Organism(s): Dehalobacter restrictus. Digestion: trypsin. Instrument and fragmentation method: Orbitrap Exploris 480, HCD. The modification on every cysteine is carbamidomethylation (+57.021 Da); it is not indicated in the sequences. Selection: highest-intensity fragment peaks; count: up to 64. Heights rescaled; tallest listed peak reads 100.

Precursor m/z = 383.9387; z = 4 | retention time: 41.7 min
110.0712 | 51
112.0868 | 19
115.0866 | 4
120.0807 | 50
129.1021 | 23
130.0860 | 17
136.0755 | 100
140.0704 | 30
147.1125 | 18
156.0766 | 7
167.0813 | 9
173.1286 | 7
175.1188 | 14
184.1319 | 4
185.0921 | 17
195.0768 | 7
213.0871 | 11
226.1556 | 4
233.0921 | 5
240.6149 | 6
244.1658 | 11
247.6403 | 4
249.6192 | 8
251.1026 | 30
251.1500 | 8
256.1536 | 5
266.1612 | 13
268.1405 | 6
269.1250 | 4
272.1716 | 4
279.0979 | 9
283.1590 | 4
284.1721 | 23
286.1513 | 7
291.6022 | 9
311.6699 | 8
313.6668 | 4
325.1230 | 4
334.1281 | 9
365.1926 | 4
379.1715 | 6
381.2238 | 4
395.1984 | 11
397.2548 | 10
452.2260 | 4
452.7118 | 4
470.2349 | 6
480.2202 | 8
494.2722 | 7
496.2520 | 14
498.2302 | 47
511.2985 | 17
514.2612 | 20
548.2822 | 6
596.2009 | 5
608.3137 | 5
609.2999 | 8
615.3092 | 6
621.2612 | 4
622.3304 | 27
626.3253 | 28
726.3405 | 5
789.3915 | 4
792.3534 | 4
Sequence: ETERIDYDNLHK (99%)
Precursor error: -0.6 ppm
Intensity explained: 64%
Bond coverage: 7 of 11
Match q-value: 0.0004
Source protein: Serine hydroxymethyltransferase (glyA, A0A857DN11)
Location: 150-161
Taxon: Dehalobacter restrictus
Observed mass: 1531.726 Da
Order not shown by the fragments: E1-I5
Assignments:
immonium Y: 136.08
immonium H: 110.07
b4-H2O: 498.23
int DY-CO: 251.10
y5: 626.33
y2: 284.17
y1-H2O: 129.10
int ERID: 514.26
immonium R-NH3: 112.09
y1: 147.11
y1-NH3: 130.09
y4: 511.30
y2-H2O: 266.16
y6++: 395.20
b2-H2O: 213.09
y3: 397.25
int DY: 279.10
int DNLH: 480.22
b4-H2O++: 249.62
y5-NH3: 609.30
int LH: 251.15
int ER: 286.15
y4-NH3: 494.27
int ER-H2O: 268.14
int RIDY: 548.28
y4++: 256.15
b6-H2O: 726.34
y5-H2O: 608.31
y4-NH3++: 247.64
y7++: 452.71
y5++: 313.67
y6: 789.39
int NLH: 365.19